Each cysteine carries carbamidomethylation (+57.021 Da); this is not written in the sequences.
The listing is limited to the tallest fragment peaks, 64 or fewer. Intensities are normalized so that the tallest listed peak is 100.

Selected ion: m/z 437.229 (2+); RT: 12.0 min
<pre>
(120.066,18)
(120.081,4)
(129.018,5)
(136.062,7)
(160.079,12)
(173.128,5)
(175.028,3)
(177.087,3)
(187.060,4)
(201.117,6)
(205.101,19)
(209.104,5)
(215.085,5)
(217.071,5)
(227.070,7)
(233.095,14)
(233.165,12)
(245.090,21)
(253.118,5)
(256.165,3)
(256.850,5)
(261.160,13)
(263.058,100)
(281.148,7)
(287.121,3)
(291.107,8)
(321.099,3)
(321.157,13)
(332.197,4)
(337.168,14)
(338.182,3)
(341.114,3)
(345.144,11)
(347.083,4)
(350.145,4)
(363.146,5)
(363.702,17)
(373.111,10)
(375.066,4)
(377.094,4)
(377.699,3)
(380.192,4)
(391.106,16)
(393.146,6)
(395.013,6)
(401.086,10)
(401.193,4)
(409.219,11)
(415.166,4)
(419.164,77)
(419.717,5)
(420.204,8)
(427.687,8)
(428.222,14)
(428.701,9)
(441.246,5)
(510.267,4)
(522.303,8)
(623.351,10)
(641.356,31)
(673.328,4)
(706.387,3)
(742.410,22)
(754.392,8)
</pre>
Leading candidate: MTTVHAIT [99%]
PTMs: none; Elemental formula: C37H64N10O12S; Cleavages seen: 5 of 7; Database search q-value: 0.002; Precursor neutral mass: 872.443 Da
Annotation: 120.066 y(1)+; 441.246 y(4)+; 641.356 y(6)+; 742.410 y(7)+; 233.095 b(2)+; 321.157 b(6)++; 754.392 b(7)+; 377.699 b(7)++; 522.303 y(5)-H2O+; 623.351 y(6)-H2O+; 215.085 b(2)-H2O+; 205.101 a(2)+; 428.222 p-H2O++; 338.182 int. TVH; 409.219 int. TVHA

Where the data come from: The origin of the sample is Homo sapiens. Sample conditions: strain: A375; material: melanoma cells; genotype: wild type; extract: MHC class I immunopeptides (mild acid elution); method: Orbitrap Astral, data dependent acquisition. The experiment did not involve protease digestion of the sample. Method used for fragmentation: HCD.